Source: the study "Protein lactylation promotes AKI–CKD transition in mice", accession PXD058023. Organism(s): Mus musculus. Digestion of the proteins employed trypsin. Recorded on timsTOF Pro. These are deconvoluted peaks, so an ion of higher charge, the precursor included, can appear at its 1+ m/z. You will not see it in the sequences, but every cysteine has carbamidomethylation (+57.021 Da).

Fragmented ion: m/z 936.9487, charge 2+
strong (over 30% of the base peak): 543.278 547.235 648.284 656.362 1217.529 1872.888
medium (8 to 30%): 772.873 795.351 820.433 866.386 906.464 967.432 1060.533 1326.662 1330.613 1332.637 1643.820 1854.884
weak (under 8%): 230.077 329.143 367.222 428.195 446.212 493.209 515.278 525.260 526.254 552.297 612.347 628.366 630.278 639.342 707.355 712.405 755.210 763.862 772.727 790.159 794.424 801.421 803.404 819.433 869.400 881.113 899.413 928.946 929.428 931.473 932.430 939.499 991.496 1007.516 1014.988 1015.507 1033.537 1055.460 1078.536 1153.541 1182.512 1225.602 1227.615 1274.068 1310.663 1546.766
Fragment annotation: 547.235 -> y4+, 648.284 -> y5+ +T, 795.351 -> y6+ +F, 866.386 -> y7+ +A, 967.432 -> y8+ +T, 1217.529 -> y10+ +YS, 1330.613 -> y11+ +I, 772.873 -> y12++ +K(hib), 1643.820 -> y13+ +V, 230.077 -> b2+ +DN, 329.143 -> b3+ +V, 543.278 -> b4+ +K(hib), 656.362 -> b5+ +I, 819.433 -> b6+ +Y, 906.464 -> b7+ +S, 1007.516 -> b8+ +T, 1078.536 -> b9+ +A, 1225.602 -> b10+ +F, 1326.662 -> b11+ +T, 630.278 -> y5-H2O+, 763.862 -> y12-H2O++, 525.260 -> b4-H2O+, 526.254 -> b4-NH3+, 639.342 -> b5-NH3+, 801.421 -> b6-H2O+, 1060.533 -> b9-H2O+, 628.366 -> a5+, 1872.888 -> precursor+, 493.209 -> internal TPMY
Candidate peptides: {"DNVK(hib)IYSTAFTPMYH": "90%"}
PTMs: hydroxyisobutyrylation on K4
Elemental formula: C86H125N19O26S
Calculated mass: 1871.8764 Da
Mass error: +3.4 ppm
Explained intensity: 79%
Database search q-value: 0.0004
Source protein: Glutathione reductase, mitochondrial (Gsr, P47791)
Position in protein: 416-430
Specificity: one end was not made by the enzyme